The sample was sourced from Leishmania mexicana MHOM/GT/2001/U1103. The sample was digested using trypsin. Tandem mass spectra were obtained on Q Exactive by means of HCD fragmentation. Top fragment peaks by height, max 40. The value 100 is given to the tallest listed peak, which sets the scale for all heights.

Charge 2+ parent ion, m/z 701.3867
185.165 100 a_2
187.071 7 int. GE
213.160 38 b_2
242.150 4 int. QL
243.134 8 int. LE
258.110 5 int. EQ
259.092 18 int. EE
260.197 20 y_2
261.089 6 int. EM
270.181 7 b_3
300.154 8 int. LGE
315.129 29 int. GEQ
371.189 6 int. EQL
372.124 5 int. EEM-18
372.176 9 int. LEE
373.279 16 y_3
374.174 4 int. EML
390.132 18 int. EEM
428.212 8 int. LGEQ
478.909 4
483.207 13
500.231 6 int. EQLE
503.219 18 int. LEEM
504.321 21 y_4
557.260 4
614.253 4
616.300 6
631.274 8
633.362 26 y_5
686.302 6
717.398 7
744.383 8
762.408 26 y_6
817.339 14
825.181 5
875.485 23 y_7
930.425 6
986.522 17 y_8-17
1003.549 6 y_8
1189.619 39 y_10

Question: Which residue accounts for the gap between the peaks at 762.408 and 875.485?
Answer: Subtraction gives 113.077, which matches the residue mass of leucine or isoleucine (L/I) (113.084).

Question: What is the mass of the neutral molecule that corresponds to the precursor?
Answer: (m/z − 1.00728) × 2 = 1400.759 Da.

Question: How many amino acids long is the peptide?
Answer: The peptide is 12 residues long.

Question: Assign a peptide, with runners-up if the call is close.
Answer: {"VLGEQLEEMLIK": "firm"}

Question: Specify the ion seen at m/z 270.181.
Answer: mz=270.181; ion=b_3; description=the first 3 residues (VLG), charge 1+